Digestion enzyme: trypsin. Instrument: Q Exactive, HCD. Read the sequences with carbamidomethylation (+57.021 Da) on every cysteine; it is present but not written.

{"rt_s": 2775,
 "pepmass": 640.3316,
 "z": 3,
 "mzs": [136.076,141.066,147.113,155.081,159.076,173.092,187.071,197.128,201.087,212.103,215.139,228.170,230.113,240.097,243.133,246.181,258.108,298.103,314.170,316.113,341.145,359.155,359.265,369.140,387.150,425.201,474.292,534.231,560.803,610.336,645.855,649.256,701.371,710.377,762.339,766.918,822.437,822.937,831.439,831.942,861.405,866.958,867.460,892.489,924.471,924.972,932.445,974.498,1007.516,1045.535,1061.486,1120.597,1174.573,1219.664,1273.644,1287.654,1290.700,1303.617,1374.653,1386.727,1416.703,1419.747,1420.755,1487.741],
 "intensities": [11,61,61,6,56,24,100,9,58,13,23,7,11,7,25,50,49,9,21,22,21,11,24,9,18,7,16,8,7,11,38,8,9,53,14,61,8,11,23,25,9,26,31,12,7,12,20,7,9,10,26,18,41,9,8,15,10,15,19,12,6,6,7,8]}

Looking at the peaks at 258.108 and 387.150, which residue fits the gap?
The residue mass of glutamate (E) is 129.043, which matches the gap of 129.042.

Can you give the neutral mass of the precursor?
The m/z less the proton mass (1.00728), all multiplied by 3, is 1917.973 Da.

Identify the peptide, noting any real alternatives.
ADAELQ(+0.98)AVIDRFDDIVK
Reliability: near certain
Other candidates: none close

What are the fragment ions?
| m/z | ion |
|---|---|
| 147.113 | y1 |
| 246.181 | y2 |
| 359.265 | y3 |
| 474.292 | y4 |
| 892.489 | y7 |
| 1007.516 | y8 |
| 1120.597 | y9 |
| 560.803 | y9^2 |
| 1219.664 | y10 |
| 610.336 | y10^2 |
| 1290.700 | y11 |
| 645.855 | y11^2 |
| 1419.747 | y12 |
| 710.377 | y12^2 |
| 766.918 | y13^2 |
| 831.439 | y14^2 |
| 866.958 | y15^2 |
| 924.471 | y16^2 |
| 187.071 | b2 |
| 258.108 | b3 |
| 387.150 | b4 |
| 228.170 | y2-18 |
| 701.371 | y12-18^2 |
| 822.437 | y14-18^2 |
| 240.097 | b3-18 |
| 369.140 | b4-18 |
| 159.076 | a2 |
| 230.113 | a3 |
| 359.155 | a4 |
| 173.092 | int AE-28 |
| 201.087 | int AE |
| 215.139 | int EL-28 |
| 243.133 | int EL |
| 298.103 | int DAE-18 |
| 314.170 | int AEL |
| 316.113 | int DAE |
| 534.231 | int DRFD |
| 822.937 | y14-18^2+i |
| 831.942 | y14^2+i |
| 867.460 | y15^2+i |
| 924.972 | y16^2+i |
| 1420.755 | y12+i |

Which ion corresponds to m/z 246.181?
The peak at m/z 246.181 belongs to y2, i.e. the last 2 residues (VK), charge 1+.

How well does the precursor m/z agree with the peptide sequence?
A theoretical m/z of 640.3301 puts the error at +2.4 ppm.